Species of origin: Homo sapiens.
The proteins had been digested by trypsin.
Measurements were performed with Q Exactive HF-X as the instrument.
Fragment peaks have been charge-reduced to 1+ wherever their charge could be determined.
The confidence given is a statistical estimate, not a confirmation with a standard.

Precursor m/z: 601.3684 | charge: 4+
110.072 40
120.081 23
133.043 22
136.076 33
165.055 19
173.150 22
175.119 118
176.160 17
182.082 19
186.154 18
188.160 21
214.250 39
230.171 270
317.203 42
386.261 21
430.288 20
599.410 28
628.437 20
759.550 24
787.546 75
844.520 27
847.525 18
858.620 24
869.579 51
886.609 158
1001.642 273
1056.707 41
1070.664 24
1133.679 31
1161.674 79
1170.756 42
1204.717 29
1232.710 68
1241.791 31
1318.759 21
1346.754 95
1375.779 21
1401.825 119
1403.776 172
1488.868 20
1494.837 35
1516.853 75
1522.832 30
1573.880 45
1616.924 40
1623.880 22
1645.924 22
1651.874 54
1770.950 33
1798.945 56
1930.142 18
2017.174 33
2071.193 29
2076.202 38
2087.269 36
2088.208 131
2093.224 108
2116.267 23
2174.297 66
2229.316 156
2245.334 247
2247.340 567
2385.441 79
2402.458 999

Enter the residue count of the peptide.
16 residues in total.

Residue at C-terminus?
The residue is arginine (R).

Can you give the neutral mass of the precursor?
By the relation M = (m/z − 1.00728) × 4, M is 2401.444 Da.

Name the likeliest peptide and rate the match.
* [TMT6plex]-SLK[TMT6plex]VDC[Carbamidomethyl]ANGIGALK[TMT6plex]LR	99%

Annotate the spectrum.
175.119 → y1
1056.707 → y8
1170.756 → y9
1241.791 → y10
1401.825 → y11
317.203 → b1
430.288 → b2
787.546 → b3
886.609 → b4
1001.642 → b5
1161.674 → b6
1232.710 → b7
1346.754 → b8
1403.776 → b9
1516.853 → b10
1573.880 → b11
628.437 → y3-17
759.550 → a3
858.620 → a4
1133.679 → a6
1204.717 → a7
1318.759 → a8
1375.779 → a9
1488.868 → a10
2402.458 → precursor
599.410 → int(GALK[TMT6plex])
133.043 → imm(C(cam))
230.171 → cleaved tag

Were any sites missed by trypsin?
2, C-terminal to K3 and K14.